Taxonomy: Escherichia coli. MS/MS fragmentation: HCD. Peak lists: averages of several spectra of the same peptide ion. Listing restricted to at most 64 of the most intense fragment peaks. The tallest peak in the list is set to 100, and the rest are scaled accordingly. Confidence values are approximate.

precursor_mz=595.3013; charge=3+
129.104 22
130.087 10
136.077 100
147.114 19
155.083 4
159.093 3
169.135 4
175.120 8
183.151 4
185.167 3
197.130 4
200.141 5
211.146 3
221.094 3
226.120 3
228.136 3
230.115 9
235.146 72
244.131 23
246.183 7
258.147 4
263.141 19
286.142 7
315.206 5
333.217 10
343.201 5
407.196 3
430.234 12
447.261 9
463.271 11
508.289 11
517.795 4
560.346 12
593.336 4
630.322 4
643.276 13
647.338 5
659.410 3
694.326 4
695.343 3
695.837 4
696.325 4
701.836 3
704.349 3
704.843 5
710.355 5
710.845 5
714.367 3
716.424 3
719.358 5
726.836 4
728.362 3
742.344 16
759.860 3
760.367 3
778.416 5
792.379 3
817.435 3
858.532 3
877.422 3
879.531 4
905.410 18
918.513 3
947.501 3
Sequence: VYSGVVNSGD[Methylthio]TVLNSVK
Probability: 99%
Mods: methylthio (MMTS) blocking on D10
Calculated mass: 1782.8822 Da
Matched intensity: 60%
Bond coverage: 8 of 16
From protein: Elongation factor G (fusA, P0A6M8)
Species: Escherichia coli
Interpreted peaks:
mz,ion
147.11,y1
246.18,y2
333.22,y3
447.26,y4
560.35,y5
659.41,y6
263.14,b2
407.20,b4
129.10,y1-18
130.09,y1-17
315.21,y3-18
430.23,y4-17
235.15,a2
200.14,int. LN-28
226.12,int. SGV-18
228.14,int. LN
244.13,int. SGV
343.20,int. SGVV
136.08,immonium Y